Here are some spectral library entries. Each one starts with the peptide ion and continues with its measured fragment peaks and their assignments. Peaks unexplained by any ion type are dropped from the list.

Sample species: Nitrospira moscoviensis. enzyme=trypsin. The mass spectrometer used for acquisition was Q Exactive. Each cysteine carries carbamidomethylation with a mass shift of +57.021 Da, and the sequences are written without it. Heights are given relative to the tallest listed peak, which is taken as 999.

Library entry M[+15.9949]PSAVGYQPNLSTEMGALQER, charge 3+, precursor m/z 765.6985
1121.5261 | 648 (y10)
1034.4961 | 420 (y9)
933.4589 | 337 (y8)
915.4436 | 167 (y8-H2O)
850.3794 | 593 (b8)
832.3773 | 327 (b8-H2O)
804.4039 | 782 (y7)
786.3875 | 213 (y7-H2O)
722.3230 | 295 (b7)
673.3653 | 999 (y6)
616.3445 | 297 (y5)
559.2592 | 299 (b6)
545.3110 | 575 (y4)
502.2343 | 316 (b5)
432.2187 | 310 (y3)
385.1554 | 160 (b4-H2O)
325.1882 | 295 (PNL internal)
256.1299 | 275 (PSA internal)
245.0966 | 197 (b2)
238.1190 | 194 (PSA-H2O internal)
228.1348 | 277 (AVG internal)
181.0968 | 175 (b2-CH4SO)
175.1195 | 700 (y1)
Conf.: 99%